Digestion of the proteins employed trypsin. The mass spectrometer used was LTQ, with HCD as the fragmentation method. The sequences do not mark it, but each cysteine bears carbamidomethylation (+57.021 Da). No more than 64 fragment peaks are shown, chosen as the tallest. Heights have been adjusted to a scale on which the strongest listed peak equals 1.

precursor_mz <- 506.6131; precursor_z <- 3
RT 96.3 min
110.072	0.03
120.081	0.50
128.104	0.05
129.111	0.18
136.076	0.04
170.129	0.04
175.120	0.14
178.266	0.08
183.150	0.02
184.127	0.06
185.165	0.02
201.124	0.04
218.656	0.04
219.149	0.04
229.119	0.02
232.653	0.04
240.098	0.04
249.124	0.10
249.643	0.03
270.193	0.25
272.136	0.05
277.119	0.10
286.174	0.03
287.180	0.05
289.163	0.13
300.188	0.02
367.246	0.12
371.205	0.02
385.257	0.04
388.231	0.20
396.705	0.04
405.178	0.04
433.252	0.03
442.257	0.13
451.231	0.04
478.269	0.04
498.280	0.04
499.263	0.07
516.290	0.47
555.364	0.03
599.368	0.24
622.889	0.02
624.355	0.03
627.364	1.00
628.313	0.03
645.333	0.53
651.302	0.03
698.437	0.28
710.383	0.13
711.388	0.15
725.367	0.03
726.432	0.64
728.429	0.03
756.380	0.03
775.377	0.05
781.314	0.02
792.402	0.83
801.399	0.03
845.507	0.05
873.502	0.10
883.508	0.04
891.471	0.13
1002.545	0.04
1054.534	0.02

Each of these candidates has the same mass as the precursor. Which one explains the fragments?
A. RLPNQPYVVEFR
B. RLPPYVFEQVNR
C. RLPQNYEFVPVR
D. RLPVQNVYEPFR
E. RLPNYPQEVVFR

Choose B, RLPPYVFEQVNR. Per candidate, the matched b and y ions number 5 for A, 17 for B, 5 for C, 4 for D and 5 for E.

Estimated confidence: near certain
What each peak is:
m/z 120.08: F immonium
m/z 136.08: Y immonium
m/z 175.12: y1
m/z 184.13: b3²⁺
m/z 232.65: b4²⁺
m/z 249.12: int. FE-CO
m/z 270.19: b2
m/z 272.14: y2-NH3
m/z 277.12: int. FE
m/z 289.16: y2
m/z 367.25: b3
m/z 371.21: y3-NH3
m/z 388.23: y3
m/z 396.71: y6²⁺
m/z 405.18: int. FEQ
m/z 498.28: y4-H2O
m/z 499.26: y4-NH3
m/z 516.29: y4
m/z 599.37: a5
m/z 627.36: b5
m/z 628.31: y5-NH3
m/z 645.33: y5
m/z 698.44: a6
m/z 726.43: b6
m/z 775.38: y6-NH3
m/z 792.40: y6
m/z 845.51: a7
m/z 873.50: b7
m/z 891.47: y7
m/z 1002.55: b8
m/z 1054.53: y8